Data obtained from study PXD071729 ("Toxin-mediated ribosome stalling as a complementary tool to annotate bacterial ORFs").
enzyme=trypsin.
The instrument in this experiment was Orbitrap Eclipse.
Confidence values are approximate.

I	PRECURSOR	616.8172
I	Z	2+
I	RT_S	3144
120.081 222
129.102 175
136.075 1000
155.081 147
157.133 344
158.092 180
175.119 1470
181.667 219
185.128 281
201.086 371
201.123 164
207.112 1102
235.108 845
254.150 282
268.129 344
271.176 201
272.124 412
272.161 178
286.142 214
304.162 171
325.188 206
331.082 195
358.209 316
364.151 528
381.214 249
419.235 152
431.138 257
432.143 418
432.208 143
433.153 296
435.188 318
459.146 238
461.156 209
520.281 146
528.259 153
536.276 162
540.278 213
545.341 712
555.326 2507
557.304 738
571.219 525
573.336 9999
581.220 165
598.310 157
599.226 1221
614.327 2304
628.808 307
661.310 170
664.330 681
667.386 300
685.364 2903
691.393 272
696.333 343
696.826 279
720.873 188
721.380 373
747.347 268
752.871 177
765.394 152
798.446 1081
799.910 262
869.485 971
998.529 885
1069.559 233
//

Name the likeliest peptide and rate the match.
YAEALAGPGVER (almost certain, 99%)

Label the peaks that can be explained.
y7	685.364
y6	614.327
y1	175.119
a2	207.112
y8	798.446
immonium Y	136.075
y9	869.485
y10	998.529
b2	235.108
y5	557.304
b3	364.151
internal AEA	272.124
internal GVE-H2O	268.129
b4	435.188
internal PGV	254.150
y11	1069.559
internal GVE	286.142
y5-NH3	540.278
y1-NH3	158.092
y2	304.162

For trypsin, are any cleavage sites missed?
No, none.

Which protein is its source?
Ribosomal RNA small subunit methyltransferase G (rsmG, P9WGW9), residues 22 to 33.

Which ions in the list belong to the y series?
y1, y2, y5, y6, y7, y8, y9, y10 and y11.

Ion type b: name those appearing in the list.
b2, b3 and b4.